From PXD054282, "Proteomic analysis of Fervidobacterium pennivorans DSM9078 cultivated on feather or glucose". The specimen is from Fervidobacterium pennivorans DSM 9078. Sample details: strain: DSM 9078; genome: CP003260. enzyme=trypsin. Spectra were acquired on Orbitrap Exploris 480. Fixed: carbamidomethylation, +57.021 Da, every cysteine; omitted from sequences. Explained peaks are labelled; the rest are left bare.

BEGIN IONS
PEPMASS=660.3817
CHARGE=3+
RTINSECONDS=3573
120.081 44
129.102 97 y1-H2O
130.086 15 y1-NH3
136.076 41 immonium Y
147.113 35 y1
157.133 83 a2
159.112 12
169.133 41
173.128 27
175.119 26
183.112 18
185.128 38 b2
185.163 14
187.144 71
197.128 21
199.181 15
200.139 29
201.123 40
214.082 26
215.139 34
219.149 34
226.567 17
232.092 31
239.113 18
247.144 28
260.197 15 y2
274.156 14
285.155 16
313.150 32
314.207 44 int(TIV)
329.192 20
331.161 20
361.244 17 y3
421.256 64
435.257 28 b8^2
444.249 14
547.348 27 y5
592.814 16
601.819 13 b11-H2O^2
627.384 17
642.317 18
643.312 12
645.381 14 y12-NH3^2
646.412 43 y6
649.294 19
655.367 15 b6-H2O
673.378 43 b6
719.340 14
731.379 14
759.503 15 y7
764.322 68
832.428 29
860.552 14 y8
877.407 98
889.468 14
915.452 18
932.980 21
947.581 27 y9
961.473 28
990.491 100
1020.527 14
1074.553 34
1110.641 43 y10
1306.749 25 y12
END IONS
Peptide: AIIHTHPVYSTIVSVTLK
Assignment confidence: secure, 99%
PTMs: none; Calculated monoisotopic mass: 1978.1251 Da; Cleavages seen: 11 of 17; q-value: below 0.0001; From protein: Ribulose-5-phosphate 4-epimerase-like epimerase or aldolase (Ferpe_0843, H9UBR6); Stretches of unproven order: A1-I2, I3-H6, P7-V8, S14-V15